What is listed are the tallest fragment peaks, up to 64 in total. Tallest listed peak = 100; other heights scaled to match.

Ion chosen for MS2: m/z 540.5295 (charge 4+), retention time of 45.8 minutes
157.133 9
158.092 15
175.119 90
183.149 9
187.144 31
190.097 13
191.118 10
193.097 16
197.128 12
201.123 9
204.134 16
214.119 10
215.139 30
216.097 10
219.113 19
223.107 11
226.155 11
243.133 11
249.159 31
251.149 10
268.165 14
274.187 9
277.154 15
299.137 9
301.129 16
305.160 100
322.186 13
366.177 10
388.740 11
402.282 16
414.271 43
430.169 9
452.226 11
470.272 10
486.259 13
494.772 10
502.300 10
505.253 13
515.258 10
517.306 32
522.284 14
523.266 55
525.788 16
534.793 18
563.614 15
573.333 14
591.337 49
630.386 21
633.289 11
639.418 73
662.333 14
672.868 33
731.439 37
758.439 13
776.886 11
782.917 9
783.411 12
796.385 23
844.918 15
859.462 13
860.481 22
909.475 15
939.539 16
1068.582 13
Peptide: AATLLHEVGYDQETIDKVR selected as M+1
Chance of being right: 0.60
Close rivals: something unlisted, 0.40
Observed mass: 2158.089 Da (M+1 peak)
Ions assigned: 158.092 = y1-NH3, 175.119 = y1, 274.187 = y2, 366.177 = int HEV, 402.282 = y3, 486.259 = y8-NH3++, 494.772 = y8++, 517.306 = y4, 563.614 = y14+++, 630.386 = y5, 662.333 = y11++, 731.439 = y6, 844.918 = y14++, 860.481 = y7
Probably mixed in: LTESYGYYIEYHPKPLGK (4+), giving 204.134 = y2, 215.139 = b2, 414.271 = y4, 639.418 = y6, 939.539 = y8, 1068.582 = y9

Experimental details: The sample analysed here came from Maribacter sp. MAR_2009_72. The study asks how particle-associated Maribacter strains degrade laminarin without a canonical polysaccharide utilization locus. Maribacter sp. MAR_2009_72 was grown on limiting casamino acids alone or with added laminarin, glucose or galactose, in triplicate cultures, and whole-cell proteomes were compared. Conditions of this sample: strain: MAR_2009_72 (DSM 29384); material: cells; medium: HaHa_100V with 0.3 g/L casamino acids; treatment: galactose; dose: 2 g/L; time: harvest at OD600 0.25. Digestion enzyme: trypsin. Precursors were fragmented using HCD; instrument: Q Exactive HF.